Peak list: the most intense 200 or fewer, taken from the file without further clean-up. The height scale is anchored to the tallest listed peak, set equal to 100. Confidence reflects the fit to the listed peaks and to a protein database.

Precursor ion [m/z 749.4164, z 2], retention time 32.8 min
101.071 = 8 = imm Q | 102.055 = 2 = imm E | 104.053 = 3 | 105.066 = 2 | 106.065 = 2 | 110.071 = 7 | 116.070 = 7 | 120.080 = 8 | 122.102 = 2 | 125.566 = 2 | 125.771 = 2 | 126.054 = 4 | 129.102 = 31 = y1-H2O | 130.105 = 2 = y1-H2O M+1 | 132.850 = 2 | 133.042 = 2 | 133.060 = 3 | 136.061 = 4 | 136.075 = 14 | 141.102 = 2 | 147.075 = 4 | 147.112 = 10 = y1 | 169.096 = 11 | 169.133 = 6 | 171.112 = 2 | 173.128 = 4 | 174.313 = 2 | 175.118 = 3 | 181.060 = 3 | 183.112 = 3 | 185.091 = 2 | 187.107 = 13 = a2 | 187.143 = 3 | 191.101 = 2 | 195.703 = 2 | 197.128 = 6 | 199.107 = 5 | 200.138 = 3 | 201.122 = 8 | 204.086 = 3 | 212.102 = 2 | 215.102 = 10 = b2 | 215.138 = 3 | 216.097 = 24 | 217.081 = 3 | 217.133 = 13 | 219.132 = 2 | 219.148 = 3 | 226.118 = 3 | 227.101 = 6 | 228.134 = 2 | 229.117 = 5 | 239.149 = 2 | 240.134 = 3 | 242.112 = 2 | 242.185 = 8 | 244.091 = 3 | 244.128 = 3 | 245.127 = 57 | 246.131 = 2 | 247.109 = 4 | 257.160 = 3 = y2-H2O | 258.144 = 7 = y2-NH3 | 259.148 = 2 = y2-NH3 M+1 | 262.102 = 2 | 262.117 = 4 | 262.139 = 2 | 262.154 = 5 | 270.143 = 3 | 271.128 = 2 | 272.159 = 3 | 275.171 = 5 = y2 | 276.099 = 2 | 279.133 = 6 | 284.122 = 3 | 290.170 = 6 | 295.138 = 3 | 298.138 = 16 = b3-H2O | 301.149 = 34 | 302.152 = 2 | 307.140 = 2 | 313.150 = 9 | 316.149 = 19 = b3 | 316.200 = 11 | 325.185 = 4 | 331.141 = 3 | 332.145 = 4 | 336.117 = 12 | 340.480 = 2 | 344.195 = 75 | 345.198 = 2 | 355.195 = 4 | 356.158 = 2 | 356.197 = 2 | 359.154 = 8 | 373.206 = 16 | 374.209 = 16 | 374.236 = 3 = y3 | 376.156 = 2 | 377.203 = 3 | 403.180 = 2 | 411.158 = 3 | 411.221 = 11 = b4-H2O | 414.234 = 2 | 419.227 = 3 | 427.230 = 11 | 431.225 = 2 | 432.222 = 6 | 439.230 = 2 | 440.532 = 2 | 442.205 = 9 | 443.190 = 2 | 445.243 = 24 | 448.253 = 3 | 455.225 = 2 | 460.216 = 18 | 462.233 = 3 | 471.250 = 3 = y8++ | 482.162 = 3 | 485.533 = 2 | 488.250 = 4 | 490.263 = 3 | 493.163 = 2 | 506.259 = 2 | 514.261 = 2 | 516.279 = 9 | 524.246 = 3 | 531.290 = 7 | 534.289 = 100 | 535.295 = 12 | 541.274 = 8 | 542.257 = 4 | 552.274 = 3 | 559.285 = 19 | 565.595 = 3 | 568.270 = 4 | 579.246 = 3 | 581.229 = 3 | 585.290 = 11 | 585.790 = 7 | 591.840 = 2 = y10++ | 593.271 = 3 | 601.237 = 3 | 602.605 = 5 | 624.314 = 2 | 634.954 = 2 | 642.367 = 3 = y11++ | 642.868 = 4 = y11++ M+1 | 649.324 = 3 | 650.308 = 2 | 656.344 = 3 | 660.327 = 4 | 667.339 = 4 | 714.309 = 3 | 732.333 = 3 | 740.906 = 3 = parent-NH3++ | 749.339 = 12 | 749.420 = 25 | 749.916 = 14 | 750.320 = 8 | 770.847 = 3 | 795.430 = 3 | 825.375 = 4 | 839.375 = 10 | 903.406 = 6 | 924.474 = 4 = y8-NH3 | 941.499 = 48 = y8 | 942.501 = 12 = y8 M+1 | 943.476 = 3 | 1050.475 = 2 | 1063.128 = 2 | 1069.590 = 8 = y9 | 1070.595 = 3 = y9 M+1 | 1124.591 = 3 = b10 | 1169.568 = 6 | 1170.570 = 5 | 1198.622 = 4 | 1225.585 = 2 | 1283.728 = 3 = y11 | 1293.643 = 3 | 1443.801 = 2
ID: DVTLKPNLNEVQK
Match confidence: 99%
Runners-up: none close
Elemental formula: C65H112N18O22 | Error: -1.1 ppm | Explained intensity: 19% | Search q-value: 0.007 | From protein: isopentenyl-diphosphate Delta-isomerase (LOC116302803, A0A6P8IMK7) | Neutral mass: 1496.818 Da | Order not fixed by the main ion series: D1-V2, P6-E10

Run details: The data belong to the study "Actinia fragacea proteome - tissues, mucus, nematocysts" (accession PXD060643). Taxon: Actinia fragacea. Recorded for this sample: extract: SDT buffer protein extract, trypsin digest. The proteins were cleaved with trypsin. Instrument | Q Exactive HF.